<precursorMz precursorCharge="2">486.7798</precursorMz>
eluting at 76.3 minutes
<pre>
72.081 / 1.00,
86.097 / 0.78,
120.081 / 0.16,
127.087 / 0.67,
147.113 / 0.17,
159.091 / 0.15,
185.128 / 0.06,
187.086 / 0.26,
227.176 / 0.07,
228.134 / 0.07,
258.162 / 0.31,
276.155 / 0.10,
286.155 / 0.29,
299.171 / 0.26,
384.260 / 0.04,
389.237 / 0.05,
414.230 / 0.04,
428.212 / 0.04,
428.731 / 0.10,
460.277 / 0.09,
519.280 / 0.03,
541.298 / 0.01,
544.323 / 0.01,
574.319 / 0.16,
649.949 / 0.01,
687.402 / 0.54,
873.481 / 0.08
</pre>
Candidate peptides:
* VWINAIEK, probability 99%
PTMs: none; Molecular formula: C46H73N11O12; Monoisotopic mass: 971.5440 Da; Precursor mass error: +1.1 ppm; Share of listed intensity explained: 77%; Bonds covered: 7 of 7; Protein's organism: Caenorhabditis elegans; Measured neutral mass: 971.545 Da; Residues whose order the peaks leave open: none
Peak identities:
147.113	y1
276.155	y2
389.237	y3
460.277	y4
574.319	y5
687.402	y6
873.481	y7
286.155	b2
428.731	y7-NH3 2+
258.162	a2
185.128	AI internal
228.134	IN internal
299.171	INA internal
428.212	NAIE internal
72.081	imm(V)
86.097	imm(L/I)
159.091	imm(W)

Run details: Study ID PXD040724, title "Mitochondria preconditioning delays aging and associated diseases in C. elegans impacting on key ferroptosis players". Taxonomy: Caenorhabditis elegans. The study asks whether mild iron depletion, through frataxin silencing or the iron chelator bipyridine, protects C. elegans against hypoxia-, age- and proteotoxicity-induced neuromuscular decline, possibly by counteracting ferroptosis. Proteomics of worm lysates was used to examine the mechanism. The peptides come from proteins digested with trypsin. MS/MS acquired on Q Exactive.